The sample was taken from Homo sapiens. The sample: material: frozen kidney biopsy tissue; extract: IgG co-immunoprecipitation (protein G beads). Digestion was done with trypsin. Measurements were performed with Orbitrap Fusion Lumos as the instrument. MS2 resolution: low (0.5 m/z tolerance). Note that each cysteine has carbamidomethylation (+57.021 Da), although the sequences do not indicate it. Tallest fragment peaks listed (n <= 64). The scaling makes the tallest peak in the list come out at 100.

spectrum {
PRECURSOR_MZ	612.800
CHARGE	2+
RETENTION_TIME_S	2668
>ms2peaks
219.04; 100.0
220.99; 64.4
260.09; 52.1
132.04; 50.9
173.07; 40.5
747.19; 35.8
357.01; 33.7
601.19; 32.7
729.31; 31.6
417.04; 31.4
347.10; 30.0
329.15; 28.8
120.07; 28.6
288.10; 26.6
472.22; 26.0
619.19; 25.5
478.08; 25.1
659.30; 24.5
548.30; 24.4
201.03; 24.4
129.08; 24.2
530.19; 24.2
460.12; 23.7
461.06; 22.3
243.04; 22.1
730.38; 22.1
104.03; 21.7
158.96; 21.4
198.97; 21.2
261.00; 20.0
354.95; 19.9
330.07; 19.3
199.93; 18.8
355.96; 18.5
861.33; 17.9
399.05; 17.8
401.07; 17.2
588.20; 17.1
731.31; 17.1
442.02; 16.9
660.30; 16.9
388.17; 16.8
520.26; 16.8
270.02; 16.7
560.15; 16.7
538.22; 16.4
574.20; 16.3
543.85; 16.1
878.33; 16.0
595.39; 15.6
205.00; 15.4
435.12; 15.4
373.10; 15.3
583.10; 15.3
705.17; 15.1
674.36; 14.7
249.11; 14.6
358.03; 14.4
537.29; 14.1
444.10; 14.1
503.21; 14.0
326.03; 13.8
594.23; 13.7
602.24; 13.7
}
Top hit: FGTELAQMQSL
How sure: near certain
Explained intensity: 40%
From protein: Keratin, type I cuticular Ha8 (KRT38, O76015)
Position in protein: 355-365
Organism: Homo sapiens
Observed mass: 1223.585 Da
Cleavage: one end was not made by the enzyme
Peak identities: 219.04 = y(2), 132.04 = y(1), 747.19 = b(7), 601.19 = b(6)-18, 729.31 = b(7)-18, 417.04 = b(4)-18, 347.10 = y(3), 288.10 = b(3)-18, 619.19 = b(6), 478.08 = y(4), 548.30 = b(5), 201.03 = y(2)-18, 530.19 = b(5)-18, 460.12 = y(4)-18, 104.03 = immonium M, 861.33 = b(8)-17, 588.20 = y(5)-18, 878.33 = b(8), 205.00 = b(2), 435.12 = b(4), 602.24 = b(6)-18 isotope